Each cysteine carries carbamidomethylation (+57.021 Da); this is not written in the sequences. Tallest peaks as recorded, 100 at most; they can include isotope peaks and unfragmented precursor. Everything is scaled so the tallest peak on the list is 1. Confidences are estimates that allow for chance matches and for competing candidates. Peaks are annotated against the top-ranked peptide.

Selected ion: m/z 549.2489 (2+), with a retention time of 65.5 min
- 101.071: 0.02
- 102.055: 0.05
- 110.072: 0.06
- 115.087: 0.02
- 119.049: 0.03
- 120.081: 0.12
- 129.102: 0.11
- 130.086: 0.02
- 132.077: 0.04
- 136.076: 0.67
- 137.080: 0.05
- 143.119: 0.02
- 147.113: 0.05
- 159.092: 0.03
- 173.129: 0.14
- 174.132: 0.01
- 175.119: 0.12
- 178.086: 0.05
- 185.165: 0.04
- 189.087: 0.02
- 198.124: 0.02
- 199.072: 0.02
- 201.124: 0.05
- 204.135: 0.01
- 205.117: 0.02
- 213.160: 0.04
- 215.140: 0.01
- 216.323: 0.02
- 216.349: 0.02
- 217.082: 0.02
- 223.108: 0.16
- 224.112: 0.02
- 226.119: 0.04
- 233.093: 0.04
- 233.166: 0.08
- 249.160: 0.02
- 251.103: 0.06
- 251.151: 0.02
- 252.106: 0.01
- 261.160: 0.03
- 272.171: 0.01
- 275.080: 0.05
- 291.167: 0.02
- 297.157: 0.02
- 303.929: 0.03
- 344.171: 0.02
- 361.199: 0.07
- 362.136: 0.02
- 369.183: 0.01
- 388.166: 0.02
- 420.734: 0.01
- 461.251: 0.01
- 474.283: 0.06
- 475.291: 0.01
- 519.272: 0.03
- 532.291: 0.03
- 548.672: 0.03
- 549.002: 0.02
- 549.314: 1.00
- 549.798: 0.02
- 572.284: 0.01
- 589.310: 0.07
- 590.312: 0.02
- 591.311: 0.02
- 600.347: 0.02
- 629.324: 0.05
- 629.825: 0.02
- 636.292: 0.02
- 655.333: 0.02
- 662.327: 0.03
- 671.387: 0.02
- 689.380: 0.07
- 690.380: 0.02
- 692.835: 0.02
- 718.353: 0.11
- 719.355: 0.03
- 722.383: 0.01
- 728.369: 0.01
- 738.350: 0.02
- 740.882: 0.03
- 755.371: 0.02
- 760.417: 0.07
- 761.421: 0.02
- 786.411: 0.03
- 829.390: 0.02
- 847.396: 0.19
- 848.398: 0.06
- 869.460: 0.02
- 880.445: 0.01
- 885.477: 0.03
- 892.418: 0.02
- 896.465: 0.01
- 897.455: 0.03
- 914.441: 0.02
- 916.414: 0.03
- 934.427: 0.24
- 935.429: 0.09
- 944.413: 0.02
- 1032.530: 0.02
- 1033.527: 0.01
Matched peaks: y1+ (175.12); y2+ (361.20); y3+ (474.28); y4+ (589.31); y5+ (718.35); y6+ (847.40); y7+ (934.43); b2+ (251.10); y2-NH3+ (344.17); y4-NH3+ (572.28); y6-H2O+ (829.39); y7-H2O+ (916.41); b2-H2O+ (233.09); b3-H2O+ (362.14); a2+ (223.11); int(SE-CO) (189.09); int(SE-H2O) (199.07); int(SE) (217.08); E immonium (102.06); Y immonium (136.08); W immonium (159.09); Y immonium iso1 (137.08); a2+ iso1 (224.11); b2+ iso1 (252.11); y3+ iso1 (475.29); y4+ iso1 (590.31); y5+ iso1 (719.36); y6+ iso1 (848.40); y7+ iso1 (935.43)
ID: YSEEDIWR (firm)
Chemical formula: C49H68N12O17
Calculated monoisotopic mass: 1096.4825 Da
Share of listed intensity explained: 43%
Bond coverage: 7 of 7
From protein: ATP-binding cassette sub-family C member 3 (Abcc3, B2RX12)
Protein positions: 1386-1393
Protein's organism: Mus musculus
Observed mass: 1096.483 Da
Stretches of unproven order: none

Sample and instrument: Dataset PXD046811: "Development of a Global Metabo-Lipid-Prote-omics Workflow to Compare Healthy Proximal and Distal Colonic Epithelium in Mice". The origin of the sample is Mus musculus. Conditions of this sample: genotype: wild type; health: healthy. Protein cleavage by trypsin. Note that the data were acquired on Q Exactive HF-X with HCD fragmentation.